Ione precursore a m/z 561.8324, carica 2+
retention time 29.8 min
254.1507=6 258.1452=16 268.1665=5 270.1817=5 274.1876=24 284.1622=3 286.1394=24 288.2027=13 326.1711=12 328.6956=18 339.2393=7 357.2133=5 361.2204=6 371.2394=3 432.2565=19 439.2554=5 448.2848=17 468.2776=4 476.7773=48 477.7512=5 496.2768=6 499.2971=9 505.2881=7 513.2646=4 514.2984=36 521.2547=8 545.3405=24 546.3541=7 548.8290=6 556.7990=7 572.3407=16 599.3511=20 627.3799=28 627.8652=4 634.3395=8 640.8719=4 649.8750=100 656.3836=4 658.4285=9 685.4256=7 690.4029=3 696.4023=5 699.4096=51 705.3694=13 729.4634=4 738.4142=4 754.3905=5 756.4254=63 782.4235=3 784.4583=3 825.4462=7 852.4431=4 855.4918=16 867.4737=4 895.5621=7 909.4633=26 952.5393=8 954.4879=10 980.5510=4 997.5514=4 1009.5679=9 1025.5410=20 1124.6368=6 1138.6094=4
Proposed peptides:
* LGPVELPELR (confidence 0.90)
Formula: C51H87N13O15; Mass error: +5.2 ppm; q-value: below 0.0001; Measured neutral mass: 1121.650 Da; Residues whose order the peaks leave open: P7-E8, L9-R10
Identified fragments:
254.1507=6[GPV internal] 258.1452=16[unassigned] 268.1665=5[b3] 270.1817=5[unassigned] 274.1876=24[unassigned] 284.1622=3[unassigned] 286.1394=24[unassigned] 288.2027=13[y2] 326.1711=12[PVE internal] 328.6956=18[unassigned] 339.2393=7[unassigned] 357.2133=5[unassigned] 361.2204=6[unassigned] 371.2394=3[unassigned] 432.2565=19[unassigned] 439.2554=5[PVEL internal] 448.2848=17[unassigned] 468.2776=4[unassigned] 476.7773=48[y8 2+] 477.7512=5[unassigned] 496.2768=6[b5] 499.2971=9[unassigned] 505.2881=7[y9 2+] 513.2646=4[unassigned] 514.2984=36[y4] 521.2547=8[unassigned] 545.3405=24[unassigned] 546.3541=7[unassigned] 548.8290=6[unassigned] 556.7990=7[unassigned] 572.3407=16[unassigned] 599.3511=20[unassigned] 627.3799=28[y5] 627.8652=4[unassigned] 634.3395=8[unassigned] 640.8719=4[unassigned] 649.8750=100[unassigned] 656.3836=4[unassigned] 658.4285=9[unassigned] 685.4256=7[unassigned] 690.4029=3[unassigned] 696.4023=5[unassigned] 699.4096=51[unassigned] 705.3694=13[unassigned] 729.4634=4[unassigned] 738.4142=4[y6-H2O] 754.3905=5[unassigned] 756.4254=63[y6] 782.4235=3[unassigned] 784.4583=3[unassigned] 825.4462=7[unassigned] 852.4431=4[unassigned] 855.4918=16[y7] 867.4737=4[unassigned] 895.5621=7[unassigned] 909.4633=26[unassigned] 952.5393=8[y8] 954.4879=10[unassigned] 980.5510=4[unassigned] 997.5514=4[unassigned] 1009.5679=9[y9] 1025.5410=20[unassigned] 1124.6368=6[unassigned] 1138.6094=4[unassigned]
Likely interfering peptide: TLRPLDEEAILASVR (3+), giving y2 274.1876, y3 361.2204, b3 371.2394, y4 432.2565, y5 545.3405, y6 658.4285, b6 696.4023, y7 729.4634, b7 825.4462, b8 954.4879, b10 1138.6094

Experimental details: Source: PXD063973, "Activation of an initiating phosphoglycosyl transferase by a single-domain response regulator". Taxon: Myxococcus xanthus DK 1622. Conditions of this sample: strain: DK1622 background; material: cells. Digestion enzyme: trypsin. Spectra were acquired by HCD fragmentation; the instrument was Orbitrap Exploris 480.